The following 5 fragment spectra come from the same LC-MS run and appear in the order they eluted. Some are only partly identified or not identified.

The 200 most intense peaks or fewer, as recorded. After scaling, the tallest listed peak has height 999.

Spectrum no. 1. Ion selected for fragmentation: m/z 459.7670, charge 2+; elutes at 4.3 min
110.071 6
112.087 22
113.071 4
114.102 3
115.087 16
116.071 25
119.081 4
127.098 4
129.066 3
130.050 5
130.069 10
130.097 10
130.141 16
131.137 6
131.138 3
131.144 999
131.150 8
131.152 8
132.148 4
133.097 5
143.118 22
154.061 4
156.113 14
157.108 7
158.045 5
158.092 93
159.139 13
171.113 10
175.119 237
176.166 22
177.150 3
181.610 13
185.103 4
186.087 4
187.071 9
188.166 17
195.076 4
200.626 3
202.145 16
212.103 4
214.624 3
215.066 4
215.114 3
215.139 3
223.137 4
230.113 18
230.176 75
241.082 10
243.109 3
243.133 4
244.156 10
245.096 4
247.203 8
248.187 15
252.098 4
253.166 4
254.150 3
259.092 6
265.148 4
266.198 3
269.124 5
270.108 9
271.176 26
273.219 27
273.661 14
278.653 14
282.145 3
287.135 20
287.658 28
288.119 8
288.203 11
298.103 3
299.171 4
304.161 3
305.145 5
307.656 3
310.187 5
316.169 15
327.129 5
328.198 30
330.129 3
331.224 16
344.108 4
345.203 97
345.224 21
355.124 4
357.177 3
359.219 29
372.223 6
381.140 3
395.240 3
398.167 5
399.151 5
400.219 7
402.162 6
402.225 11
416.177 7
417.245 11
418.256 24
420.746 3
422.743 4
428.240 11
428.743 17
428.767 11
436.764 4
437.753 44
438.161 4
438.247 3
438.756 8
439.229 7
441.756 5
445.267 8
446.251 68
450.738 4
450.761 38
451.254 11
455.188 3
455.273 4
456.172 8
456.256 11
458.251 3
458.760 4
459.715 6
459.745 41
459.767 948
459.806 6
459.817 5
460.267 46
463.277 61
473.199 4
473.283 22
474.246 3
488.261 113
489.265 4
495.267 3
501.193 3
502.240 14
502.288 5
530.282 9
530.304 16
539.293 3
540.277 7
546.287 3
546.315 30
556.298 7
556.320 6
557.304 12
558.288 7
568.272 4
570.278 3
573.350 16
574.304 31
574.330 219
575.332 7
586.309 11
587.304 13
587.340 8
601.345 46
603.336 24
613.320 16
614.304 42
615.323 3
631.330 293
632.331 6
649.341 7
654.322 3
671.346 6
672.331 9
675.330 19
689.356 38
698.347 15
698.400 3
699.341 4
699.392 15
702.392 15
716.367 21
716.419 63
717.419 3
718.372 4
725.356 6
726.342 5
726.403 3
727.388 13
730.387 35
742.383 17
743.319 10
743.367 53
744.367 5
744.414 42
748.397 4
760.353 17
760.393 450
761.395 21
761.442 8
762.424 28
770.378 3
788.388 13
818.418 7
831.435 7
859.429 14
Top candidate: [TMT6plex]-DTGAGIR
Confidence in the match: more likely than not
Not ruled out: [TMT6plex]-DTGAIGR (less likely)
These differ by one swap of neighbours.
Measured neutral mass: 917.519 Da
Assignments for the first candidate: imm R-NH3 112.087 | int GA 129.066 | reporter 130.141 | reporter 131.137 | reporter 131.138 | reporter 131.144 | reporter 131.150 | reporter 13C 132.148 | int GI-CO 143.118 | y1-H2O 157.108 | y1-NH3 158.092 | int GI 171.113 | y1 175.119 | int GAG 186.087 | int TGA-H2O 212.103 | int TGA 230.113 | y2-NH3 271.176 | int TGAG 287.135 | y2 288.203 | int GAGI 299.171 | y3-NH3 328.198 | y3 345.224 | a2 418.256 | b2-H2O 428.240 | b2 446.251 | p-H2O++ 450.761 | p-NH3++ 451.254 | y5-NH3 456.256 | p++ 459.767 | p++ 13C 460.267 | y5 473.283 | b4-H2O 556.298 | y6-H2O 556.320 | y6-NH3 557.304 | b4 574.304 | y6 574.330 | y6 13C 575.332 | b5-H2O 613.320 | b5 631.330 | b5 13C 632.331 | a6 716.419 | a6 13C 717.419 | b6-H2O 726.403 | b6 744.414

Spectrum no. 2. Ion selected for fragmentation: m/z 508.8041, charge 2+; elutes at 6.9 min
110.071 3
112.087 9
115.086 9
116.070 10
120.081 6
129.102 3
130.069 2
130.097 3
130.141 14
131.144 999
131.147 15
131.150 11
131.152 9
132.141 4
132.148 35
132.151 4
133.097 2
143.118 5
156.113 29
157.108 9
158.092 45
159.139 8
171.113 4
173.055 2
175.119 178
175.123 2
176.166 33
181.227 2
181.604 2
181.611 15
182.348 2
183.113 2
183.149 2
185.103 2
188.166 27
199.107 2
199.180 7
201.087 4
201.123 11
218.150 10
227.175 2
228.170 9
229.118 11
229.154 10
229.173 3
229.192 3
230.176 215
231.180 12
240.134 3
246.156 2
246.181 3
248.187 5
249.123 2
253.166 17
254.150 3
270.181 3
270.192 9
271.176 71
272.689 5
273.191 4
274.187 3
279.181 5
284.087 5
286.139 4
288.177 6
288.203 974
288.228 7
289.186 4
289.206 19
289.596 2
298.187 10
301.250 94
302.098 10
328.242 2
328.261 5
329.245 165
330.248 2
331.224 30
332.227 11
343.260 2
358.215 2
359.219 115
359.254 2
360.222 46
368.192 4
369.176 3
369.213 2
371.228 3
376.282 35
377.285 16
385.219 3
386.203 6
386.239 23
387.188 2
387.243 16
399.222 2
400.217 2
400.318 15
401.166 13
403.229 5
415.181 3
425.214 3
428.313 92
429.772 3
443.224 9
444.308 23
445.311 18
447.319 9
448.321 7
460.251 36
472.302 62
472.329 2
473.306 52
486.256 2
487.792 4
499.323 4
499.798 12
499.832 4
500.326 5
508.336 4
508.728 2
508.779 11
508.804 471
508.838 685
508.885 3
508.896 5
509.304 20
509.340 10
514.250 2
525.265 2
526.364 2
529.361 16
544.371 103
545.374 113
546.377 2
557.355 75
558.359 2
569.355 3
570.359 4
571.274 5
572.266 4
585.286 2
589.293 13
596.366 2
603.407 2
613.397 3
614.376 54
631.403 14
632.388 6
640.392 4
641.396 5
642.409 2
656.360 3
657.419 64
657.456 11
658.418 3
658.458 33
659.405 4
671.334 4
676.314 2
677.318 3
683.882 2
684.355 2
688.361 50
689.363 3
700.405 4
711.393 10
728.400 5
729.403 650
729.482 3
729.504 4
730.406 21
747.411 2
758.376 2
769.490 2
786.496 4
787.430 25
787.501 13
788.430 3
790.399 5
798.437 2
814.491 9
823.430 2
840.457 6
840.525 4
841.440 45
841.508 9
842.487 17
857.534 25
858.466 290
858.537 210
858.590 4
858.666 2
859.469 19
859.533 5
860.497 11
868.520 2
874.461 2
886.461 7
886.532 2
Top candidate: [TMT6plex]-VVEGDLR
Confidence in the match: almost certain
Calculated monoisotopic mass: 1015.5865 Da | Backbone bonds with an ion: 6 of 6 | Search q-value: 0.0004 | Organism: Escherichia coli | Measured neutral mass: 1015.594 Da
Assignments: imm R-NH3 112.087 | reporter 130.141 | reporter 131.144 | reporter 131.147 | reporter 131.150 | reporter 131.152 | y1-H2O 157.108 | y1-NH3 158.092 | int GD 173.055 | y1 175.119 | int VE-CO 201.123 | int VE 229.118 | y2-H2O 270.192 | y2-NH3 271.176 | int EGD-H2O 284.087 | int VEG 286.139 | y2 288.203 | y2 13C 289.206 | a1 301.250 | int EGD 302.098 | b1 329.245 | b1 13C 330.248 | y3-H2O 385.219 | y3-NH3 386.203 | a2 400.318 | int VEGD 401.166 | y3 403.229 | int EGDL 415.181 | b2 428.313 | y4-NH3 443.224 | y4 460.251 | p-H2O++ 499.798 | p++ 508.804 | a3 529.361 | b3 557.355 | b3 13C 558.359 | y5-NH3 572.266 | y5 589.293 | b4-H2O 596.366 | b4 614.376 | y6-NH3 671.334 | y6 688.361 | y6 13C 689.363 | b5-H2O 711.393 | b5 729.403 | b5 13C 730.406 | a6 814.491 | b6 842.487

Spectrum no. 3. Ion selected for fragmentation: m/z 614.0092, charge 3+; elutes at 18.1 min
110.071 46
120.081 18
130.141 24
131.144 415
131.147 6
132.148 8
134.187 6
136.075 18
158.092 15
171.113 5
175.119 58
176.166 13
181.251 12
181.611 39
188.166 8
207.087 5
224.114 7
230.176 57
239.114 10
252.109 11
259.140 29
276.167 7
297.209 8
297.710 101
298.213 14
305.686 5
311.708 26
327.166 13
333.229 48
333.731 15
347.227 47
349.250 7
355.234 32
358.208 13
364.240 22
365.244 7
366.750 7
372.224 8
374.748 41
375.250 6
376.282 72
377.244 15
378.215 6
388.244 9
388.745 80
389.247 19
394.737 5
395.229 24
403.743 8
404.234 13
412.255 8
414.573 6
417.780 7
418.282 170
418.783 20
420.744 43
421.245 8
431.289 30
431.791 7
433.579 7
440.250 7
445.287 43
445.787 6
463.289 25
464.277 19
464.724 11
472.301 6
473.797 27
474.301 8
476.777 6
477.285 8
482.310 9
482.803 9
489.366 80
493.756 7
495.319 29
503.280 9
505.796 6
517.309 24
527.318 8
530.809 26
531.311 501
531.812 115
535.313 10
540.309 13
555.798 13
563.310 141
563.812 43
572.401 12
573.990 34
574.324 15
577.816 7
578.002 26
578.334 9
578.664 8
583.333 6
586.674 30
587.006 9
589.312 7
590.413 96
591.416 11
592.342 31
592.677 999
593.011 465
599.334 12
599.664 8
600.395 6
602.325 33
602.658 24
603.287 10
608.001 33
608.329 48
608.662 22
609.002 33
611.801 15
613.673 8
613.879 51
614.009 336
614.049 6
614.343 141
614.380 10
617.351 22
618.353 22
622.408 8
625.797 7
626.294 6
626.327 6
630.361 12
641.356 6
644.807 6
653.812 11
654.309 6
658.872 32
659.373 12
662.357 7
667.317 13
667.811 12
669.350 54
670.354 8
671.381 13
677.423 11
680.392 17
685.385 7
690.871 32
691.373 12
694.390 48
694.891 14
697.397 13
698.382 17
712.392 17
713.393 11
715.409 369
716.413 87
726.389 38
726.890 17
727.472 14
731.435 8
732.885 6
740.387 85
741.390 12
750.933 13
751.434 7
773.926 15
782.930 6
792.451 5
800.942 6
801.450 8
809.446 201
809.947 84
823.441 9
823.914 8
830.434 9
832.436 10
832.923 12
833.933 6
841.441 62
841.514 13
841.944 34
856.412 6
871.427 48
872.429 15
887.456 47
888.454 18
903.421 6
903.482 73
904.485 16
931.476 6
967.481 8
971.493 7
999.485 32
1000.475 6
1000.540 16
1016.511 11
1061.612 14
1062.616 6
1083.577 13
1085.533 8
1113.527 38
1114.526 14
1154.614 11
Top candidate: [TMT6plex]-FYEAMQNHTIK[TMT6plex]
Confidence in the match: highly likely
Calculated monoisotopic mass: 1838.9755 Da | Backbone bonds with an ion: 10 of 10 | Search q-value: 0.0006 | Organism: Escherichia coli | Measured neutral mass: 1839.006 Da
Assignments: imm H 110.071 | imm F 120.081 | reporter 130.141 | reporter 131.144 | reporter 131.147 | reporter 13C 132.148 | imm Y 136.075 | a1 349.250 | y4-H2O++ 355.234 | y4++ 364.240 | y1 376.282 | b1 377.244 | y5-H2O++ 412.255 | y6-NH3++ 476.777 | y2 489.366 | b2 540.309 | y3-H2O 572.401 | y8-NH3++ 577.816 | y3 590.413 | y3 13C 591.416 | p-H2O+++ 608.001 | p-NH3+++ 608.329 | p-NH3+++ 13C 608.662 | p-NH3+++ 13C2 609.002 | b8++ 625.797 | b8++ 13C 626.294 | a3 641.356 | b9-H2O++ 667.317 | b3 669.350 | b3 13C 670.354 | a4 712.392 | a4 13C 713.393 | y4 727.472 | b4 740.387 | b4 13C 741.390 | y5 841.514 | b5 871.427 | b5 13C 872.429 | a6 971.493 | b6 999.485 | y7-NH3 1083.577 | a7 1085.533 | b7 1113.527 | b7 13C 1114.526 | y8-NH3 1154.614

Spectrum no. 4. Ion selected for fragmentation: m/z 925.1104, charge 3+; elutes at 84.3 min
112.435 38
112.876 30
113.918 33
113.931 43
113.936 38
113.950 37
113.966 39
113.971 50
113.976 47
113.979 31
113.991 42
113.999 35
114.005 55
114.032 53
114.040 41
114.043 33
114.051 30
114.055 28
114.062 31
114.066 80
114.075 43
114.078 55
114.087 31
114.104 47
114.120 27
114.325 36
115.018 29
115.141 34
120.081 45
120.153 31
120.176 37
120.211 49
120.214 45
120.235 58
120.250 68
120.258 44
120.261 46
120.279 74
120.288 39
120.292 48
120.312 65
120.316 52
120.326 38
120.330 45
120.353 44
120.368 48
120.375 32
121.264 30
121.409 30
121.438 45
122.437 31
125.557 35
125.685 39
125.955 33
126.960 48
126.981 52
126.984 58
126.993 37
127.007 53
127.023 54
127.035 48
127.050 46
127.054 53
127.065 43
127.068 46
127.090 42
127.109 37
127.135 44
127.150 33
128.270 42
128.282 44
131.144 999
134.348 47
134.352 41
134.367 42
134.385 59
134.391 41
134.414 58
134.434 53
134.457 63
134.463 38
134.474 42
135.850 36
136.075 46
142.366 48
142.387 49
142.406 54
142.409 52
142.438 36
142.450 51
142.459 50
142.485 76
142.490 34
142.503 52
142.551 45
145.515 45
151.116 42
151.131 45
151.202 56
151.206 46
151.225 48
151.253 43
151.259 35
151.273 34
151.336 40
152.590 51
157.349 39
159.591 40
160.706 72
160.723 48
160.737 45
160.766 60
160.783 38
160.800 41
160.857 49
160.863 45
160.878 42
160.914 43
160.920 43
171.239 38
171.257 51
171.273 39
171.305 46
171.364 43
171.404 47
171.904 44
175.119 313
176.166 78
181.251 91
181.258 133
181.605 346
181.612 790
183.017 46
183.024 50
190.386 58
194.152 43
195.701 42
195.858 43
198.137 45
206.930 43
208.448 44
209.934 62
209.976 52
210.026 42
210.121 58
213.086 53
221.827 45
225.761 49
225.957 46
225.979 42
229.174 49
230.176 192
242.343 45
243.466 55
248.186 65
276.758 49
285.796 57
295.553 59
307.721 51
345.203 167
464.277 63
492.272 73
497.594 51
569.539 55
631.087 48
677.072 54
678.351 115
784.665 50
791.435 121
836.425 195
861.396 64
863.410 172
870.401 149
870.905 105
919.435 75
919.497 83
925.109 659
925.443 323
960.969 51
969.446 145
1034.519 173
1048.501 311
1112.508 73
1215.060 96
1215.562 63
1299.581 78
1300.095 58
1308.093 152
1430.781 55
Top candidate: [TMT6plex]-DFWIQDQEYRDPDTGQLFDR
Confidence in the match: almost certain
Calculated monoisotopic mass: 2772.2983 Da | Backbone bonds with an ion: 10 of 19 | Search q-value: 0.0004 | Organism: Escherichia coli | Measured neutral mass: 2772.309 Da
Assignments: imm F 120.081 | reporter 127.135 | reporter 131.144 | imm Y 136.075 | y1 175.119 | b1 345.203 | a2 464.277 | b2 492.272 | b3 678.351 | b4 791.435 | y7 836.425 | y14-H2O++ 861.396 | b11++ 863.410 | y14++ 870.401 | y14++ 13C 870.905 | p-NH3+++ 919.435 | b5 919.497 | p+++ 925.109 | p+++ 13C 925.443 | b13++ 969.446 | b6 1034.519 | y9 1048.501 | b16++ 1112.508 | y19++ 1215.060 | y19++ 13C 1215.562

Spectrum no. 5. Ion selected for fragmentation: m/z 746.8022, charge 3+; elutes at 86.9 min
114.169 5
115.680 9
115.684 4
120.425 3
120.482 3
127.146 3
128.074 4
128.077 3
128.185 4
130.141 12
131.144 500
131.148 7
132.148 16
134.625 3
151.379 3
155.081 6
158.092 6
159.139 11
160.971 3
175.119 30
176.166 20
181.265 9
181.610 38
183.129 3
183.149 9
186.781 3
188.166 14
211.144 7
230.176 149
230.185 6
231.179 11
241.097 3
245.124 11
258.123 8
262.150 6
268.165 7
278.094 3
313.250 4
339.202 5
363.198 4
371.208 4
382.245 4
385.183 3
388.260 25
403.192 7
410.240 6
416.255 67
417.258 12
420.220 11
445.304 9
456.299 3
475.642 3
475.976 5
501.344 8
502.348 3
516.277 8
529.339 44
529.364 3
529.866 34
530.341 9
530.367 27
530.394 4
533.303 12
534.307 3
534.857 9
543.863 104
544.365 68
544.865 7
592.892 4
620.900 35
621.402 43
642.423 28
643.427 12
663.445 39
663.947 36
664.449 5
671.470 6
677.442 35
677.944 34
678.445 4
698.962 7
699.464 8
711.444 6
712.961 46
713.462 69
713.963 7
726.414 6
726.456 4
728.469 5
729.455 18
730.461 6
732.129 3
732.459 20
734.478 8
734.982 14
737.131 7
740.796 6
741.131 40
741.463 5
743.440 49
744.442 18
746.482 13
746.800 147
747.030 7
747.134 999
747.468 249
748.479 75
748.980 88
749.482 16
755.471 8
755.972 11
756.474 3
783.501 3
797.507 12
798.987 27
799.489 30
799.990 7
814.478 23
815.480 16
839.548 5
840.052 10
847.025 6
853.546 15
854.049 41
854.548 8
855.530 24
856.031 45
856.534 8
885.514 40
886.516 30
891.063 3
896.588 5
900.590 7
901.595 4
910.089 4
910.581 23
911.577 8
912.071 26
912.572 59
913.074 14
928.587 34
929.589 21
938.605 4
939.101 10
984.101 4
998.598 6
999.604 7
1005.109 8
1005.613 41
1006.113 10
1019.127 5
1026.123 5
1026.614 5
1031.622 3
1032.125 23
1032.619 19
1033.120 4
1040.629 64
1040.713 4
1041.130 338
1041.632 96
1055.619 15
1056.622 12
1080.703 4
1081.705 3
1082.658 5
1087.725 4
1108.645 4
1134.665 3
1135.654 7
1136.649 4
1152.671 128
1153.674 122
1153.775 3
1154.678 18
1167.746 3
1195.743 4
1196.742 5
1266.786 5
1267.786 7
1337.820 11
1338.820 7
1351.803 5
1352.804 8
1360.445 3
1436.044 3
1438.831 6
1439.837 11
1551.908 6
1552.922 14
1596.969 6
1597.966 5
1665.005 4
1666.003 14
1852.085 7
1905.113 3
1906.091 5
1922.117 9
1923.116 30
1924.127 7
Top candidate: [TMT6plex]-WLLSK[TMT6plex]PGIAAPIIGTSR
Confidence in the match: almost certain
Calculated monoisotopic mass: 2237.3666 Da | Backbone bonds with an ion: 15 of 16 | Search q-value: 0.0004 | Organism: Escherichia coli | Measured neutral mass: 2237.385 Da
Assignments: reporter 130.141 | reporter 131.144 | reporter 131.148 | reporter 13C 132.148 | y1-NH3 158.092 | y1 175.119 | y2-NH3 245.124 | y2 262.150 | int PGI 268.165 | int PGIA 339.202 | y3 363.198 | a1 388.260 | y4-NH3 403.192 | int PGIAA 410.240 | b1 416.255 | b1 13C 417.258 | y4 420.220 | a2 501.344 | a2 13C 502.348 | y5-NH3 516.277 | b2 529.339 | b2 13C 530.341 | y5 533.303 | y5 13C 534.307 | b5-H2O++ 534.857 | b5++ 543.863 | b5++ 13C 544.365 | b5++ 13C2 544.865 | b7++ 620.900 | b7++ 13C 621.402 | b3 642.423 | b3 13C 643.427 | int LLSK[TMT6plex] 671.470 | b8++ 677.442 | b8++ 13C 677.944 | b8++ 13C2 678.445 | b4-H2O 711.444 | b9++ 712.961 | b9++ 13C 713.462 | b9++ 13C2 713.963 | y7-NH3 726.414 | b4 729.455 | b4 13C 730.461 | p-H2O+++ 740.796 | p-NH3+++ 741.131 | p-NH3+++ 13C 741.463 | y7 743.440 | y7 13C 744.442 | p+++ 746.800 | y13++ 755.471 | y13++ 13C 755.972 | y13++ 13C2 756.474 | y14++ 798.987 | y14++ 13C 799.489 | y14++ 13C2 799.990 | y8 814.478 | y8 13C 815.480 | y15-NH3++ 847.025 | b12++ 853.546 | y15++ 855.530 | y15++ 13C 856.031 | y15++ 13C2 856.534 | y9 885.514 | y9 13C 886.516 | b13++ 910.089 | y16++ 912.071 | b14++ 938.605 | y10 998.598 | y10 13C 999.604 | y11 1055.619 | y11 13C 1056.622 | y12-H2O 1134.665 | y12-NH3 1135.654 | y12-NH3 13C 1136.649 | y12 1152.671 | y12 13C 1153.674 | y12 13C2 1154.678 | y14 1596.969 | y14 13C 1597.966

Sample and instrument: The origin of the sample is Escherichia coli. The sample: strain: DH5-alpha; material: cell lysate digest; medium: LB broth. The digestion used trypsin. Instrument: Orbitrap Fusion; fragmentation: HCD.